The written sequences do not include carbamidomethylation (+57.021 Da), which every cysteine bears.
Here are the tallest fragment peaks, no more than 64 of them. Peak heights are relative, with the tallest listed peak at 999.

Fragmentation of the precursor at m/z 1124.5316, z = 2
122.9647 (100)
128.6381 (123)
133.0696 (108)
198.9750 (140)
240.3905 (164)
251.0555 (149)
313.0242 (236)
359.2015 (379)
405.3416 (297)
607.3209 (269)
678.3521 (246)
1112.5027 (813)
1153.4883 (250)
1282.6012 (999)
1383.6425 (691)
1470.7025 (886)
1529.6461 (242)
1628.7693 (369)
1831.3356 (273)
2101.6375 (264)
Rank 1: AVTNSFSASTGLSDMTATFSPR
Estimated confidence: strong
Could also be: none close
Modified residues: none
Chemical formula: C95H150N26O35S
Mass error: +0.4 ppm
Share of listed intensity explained: 66%
Backbone bonds with an ion: 8 of 21
Source protein: Early growth response protein 1 (EGR1, P18146)
Residues: 517-538
Species: Homo sapiens
Precursor neutral mass: 2247.049 Da
Order not shown by the fragments: A1-F6, S7-A8, G11-L12, S13-T16, T18-F19, S20-R22
Explained peaks: 359.2015 [y3] | 607.3209 [y5] | 678.3521 [y6] | 1112.5027 [y10] | 1282.6012 [y12] | 1383.6425 [y13] | 1470.7025 [y14] | 1628.7693 [y16]

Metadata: The analysed material came from Homo sapiens. Note that fragmentation was by HCD.